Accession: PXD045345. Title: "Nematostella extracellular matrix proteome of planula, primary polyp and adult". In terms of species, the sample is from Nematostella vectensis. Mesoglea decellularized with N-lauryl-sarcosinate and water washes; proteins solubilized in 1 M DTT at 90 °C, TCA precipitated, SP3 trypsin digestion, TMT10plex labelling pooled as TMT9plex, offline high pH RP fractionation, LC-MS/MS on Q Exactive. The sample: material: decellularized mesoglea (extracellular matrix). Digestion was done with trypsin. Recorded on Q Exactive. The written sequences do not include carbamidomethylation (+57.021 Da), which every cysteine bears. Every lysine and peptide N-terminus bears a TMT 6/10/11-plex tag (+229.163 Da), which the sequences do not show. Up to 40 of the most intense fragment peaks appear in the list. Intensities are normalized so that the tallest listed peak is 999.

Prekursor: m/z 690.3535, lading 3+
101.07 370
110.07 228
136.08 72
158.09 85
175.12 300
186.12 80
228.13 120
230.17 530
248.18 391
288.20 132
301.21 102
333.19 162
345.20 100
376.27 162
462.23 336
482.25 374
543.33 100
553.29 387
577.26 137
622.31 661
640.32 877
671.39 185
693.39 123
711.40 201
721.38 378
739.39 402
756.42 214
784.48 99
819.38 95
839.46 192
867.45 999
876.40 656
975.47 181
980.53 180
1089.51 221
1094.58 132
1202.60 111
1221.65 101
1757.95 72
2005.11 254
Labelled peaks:
* 175.12 = y1+ +R
* 333.19 = y3+ +TG
* 462.23 = y4+ +E
* 577.26 = y5+ +D
* 819.38 = y7+ +EI
* 876.40 = y8+ +G
* 975.47 = y9+ +V
* 1089.51 = y10+ +N
* 1202.60 = y11+ +L
* 345.20 = b1+ +D
* 482.25 = b2+ +H
* 553.29 = b3+ +A
* 640.32 = b4+ +S
* 739.39 = b5+ +V
* 867.45 = b6+ +Q
* 980.53 = b7+ +L
* 1094.58 = b8+ +N
* 158.09 = y1-NH3+
* 622.31 = b4-H2O+
* 721.38 = b5-H2O+
* 711.40 = a5+
* 839.46 = a6+
* 228.13 = internal VQ
* 101.07 = imm Q
* 110.07 = imm H
* 230.17 = whole tag
ID: DHASVQLNVGEIDETGR
P(correct): 0.99
Modified residues: only the fixed ones; Monoisotopic mass: 2068.0388 Da; Share of listed intensity explained: 80%; Organism: Nematostella vectensis; Neutral mass: 2068.039 Da; Order not shown by the fragments: E11-I12, T15-G16